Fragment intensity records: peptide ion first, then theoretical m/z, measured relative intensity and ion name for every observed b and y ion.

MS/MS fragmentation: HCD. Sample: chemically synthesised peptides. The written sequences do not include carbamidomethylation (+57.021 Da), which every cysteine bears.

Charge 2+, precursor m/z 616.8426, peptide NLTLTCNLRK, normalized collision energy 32
1086.572; 2% "b9" | 1005.551; 100% "y8" | 904.503; 55% "y7" | 791.419; 73% "y6" | 690.372; 28% "y5" | 559.821; 13% "y9^2+" | 543.790; 2% "b9^2+" | 543.314; 3% "b5" |
530.341; 6% "y4" | 503.279; 50% "y8^2+" | 452.755; 9% "y7^2+" | 442.266; 2% "b4" | 416.298; 3% "y3" | 396.213; 9% "y6^2+" | 329.182; 20% "b3" | 303.214; 7% "y2" |
228.134; 45% "b2" | 147.113; 19% "y1"

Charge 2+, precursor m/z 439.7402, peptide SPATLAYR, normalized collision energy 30
791.441; 5% "y7" | 694.388; 100% "y6" | 623.351; 84% "y5" | 522.303; 41% "y4" | 470.261; 2% "b5" | 409.219; 39% "y3" | 396.224; 55% "y7^2+" | 357.177; 8% "b4" |
347.698; 1% "y6^2+" | 338.182; 9% "y2" | 261.655; 1% "y4^2+" | 256.129; 20% "b3" | 185.092; 43% "b2" | 175.119; 14% "y1"

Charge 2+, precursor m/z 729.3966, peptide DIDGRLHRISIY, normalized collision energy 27
901.525; 3% "y7" | 807.411; 2% "b7" | 788.441; 2% "y6" | 671.883; 52% "y11^2+" | 670.352; 1% "b6" | 651.382; 2% "y5" | 638.860; 11% "b11^2+" | 615.341; 5% "y10^2+" |
582.318; 3% "b10^2+" | 557.828; 100% "y9^2+" | 557.268; 4% "b5" | 538.802; 1% "b9^2+" | 482.260; 6% "b8^2+" | 295.165; 2% "y2" | 229.118; 2% "b2" | 182.081; 6% "y1"

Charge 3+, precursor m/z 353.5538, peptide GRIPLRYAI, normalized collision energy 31
635.388; 5% "y5" | 537.351; 12% "b5" | 522.303; 16% "y4" | 464.280; 9% "b8^2+" | 428.761; 27% "b7^2+" | 347.230; 100% "b6^2+" | 327.214; 28% "b3" | 214.130; 22% "b2" |
132.102; 16% "y1"

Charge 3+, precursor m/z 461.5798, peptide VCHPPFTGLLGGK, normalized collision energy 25
1009.492; 8% "b9" | 986.567; 23% "y10" | 896.408; 16% "b8" | 889.514; 7% "y9" | 839.387; 6% "b7" | 792.461; 13% "y8" | 738.339; 29% "b6" | 645.393; 82% "y7" |
642.332; 100% "y12^2+" | 591.271; 12% "b5" | 562.317; 14% "y11^2+" | 544.345; 94% "y6" | 505.250; 9% "b9^2+" | 494.218; 7% "b4" | 493.787; 75% "y10^2+" | 487.324; 16% "y5" |
445.261; 8% "y9^2+" | 420.197; 18% "b7^2+" | 397.165; 40% "b3" | 374.240; 56% "y4" | 369.673; 24% "b6^2+" | 323.200; 14% "y7^2+" | 296.139; 7% "b5^2+" | 272.676; 4% "y6^2+" |
261.156; 44% "y3" | 260.106; 6% "b2" | 244.166; 4% "y5^2+" | 204.134; 7% "y2" | 187.624; 6% "y4^2+" | 147.113; 13% "y1"

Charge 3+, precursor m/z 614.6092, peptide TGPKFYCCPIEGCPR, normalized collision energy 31
1014.417; 39% "b8" | 988.434; 7% "y8" | 854.387; 25% "b7" | 828.403; 90% "y7" | 731.350; 29% "y6" | 694.356; 19% "b6" | 618.266; 100% "y5" | 531.293; 6% "b5" |
507.712; 3% "b8^2+" | 494.721; 7% "y8^2+" | 489.224; 47% "y4" | 432.202; 2% "y3" | 427.697; 12% "b7^2+" | 414.705; 22% "y7^2+" | 347.682; 2% "b6^2+" | 272.172; 7% "y2" |
175.119; 6% "y1" | 159.076; 3% "b2"

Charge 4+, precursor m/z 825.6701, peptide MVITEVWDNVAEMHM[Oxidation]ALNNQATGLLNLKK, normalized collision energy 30
1314.157; 16% "y23^2+" | 1221.117; 17% "y22^2+" | 1199.711; 5% "y11" | 1163.604; 12% "y21^2+" | 1106.583; 6% "y20^2+" | 1085.668; 6% "y10" | 1057.048; 30% "y19^2+" | 1023.855; 8% "y27^3+" |
1021.530; 12% "y18^2+" | 974.465; 4% "b8" | 957.609; 20% "y9" | 957.008; 8% "y17^2+" | 952.477; 11% "y25^3+" | 909.463; 19% "y24^3+" | 891.488; 10% "y16^2+" | 886.572; 27% "y8" |
876.440; 26% "y23^3+" | 859.438; 4% "b7" | 814.414; 11% "y22^3+" | 785.524; 14% "y7" | 776.072; 5% "y21^3+" | 673.359; 8% "b6" | 657.380; 7% "y12^2+" | 615.419; 4% "y5" |
600.359; 5% "y11^2+" | 574.291; 15% "b5" | 502.335; 7% "y4" | 445.248; 13% "b4" | 388.292; 5% "y3" | 344.200; 23% "b3" | 296.196; 7% "y8^3+" | 275.208; 6% "y2" |
231.116; 100% "b2" | 147.113; 9% "y1"

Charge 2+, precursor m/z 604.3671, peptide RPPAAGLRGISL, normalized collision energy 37
1051.626; 100% "y11" | 954.573; 49% "y10" | 857.520; 15% "y9" | 786.483; 11% "y8" | 715.446; 8% "y7" | 663.394; 17% "b7" | 550.310; 10% "b6" | 538.820; 30% "b11^2+" |
526.317; 36% "y11^2+" | 495.304; 4% "b10^2+" | 493.288; 4% "b5" | 477.790; 11% "y10^2+" | 438.762; 5% "b9^2+" | 422.251; 4% "b4" | 410.251; 19% "b8^2+" | 254.161; 4% "b2" |
219.134; 36% "y2" | 132.102; 14% "y1"

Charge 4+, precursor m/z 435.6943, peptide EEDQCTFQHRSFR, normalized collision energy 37
619.796; 33% "y9^2+" | 539.781; 61% "y8^2+" | 489.257; 90% "y7^2+" | 415.723; 54% "y6^2+" | 409.219; 26% "y3" | 351.693; 37% "y5^2+" | 175.119; 100% "y1"

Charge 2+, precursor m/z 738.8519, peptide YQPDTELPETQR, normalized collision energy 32
1185.575; 100% "y10" | 1088.522; 15% "y9" | 973.495; 17% "y8" | 872.447; 13% "y7" | 743.405; 16% "y6" | 630.321; 46% "y5" | 593.291; 33% "y10^2+" | 533.268; 2% "y4" |
404.225; 2% "y3" | 292.129; 22% "b2" | 175.119; 5% "y1"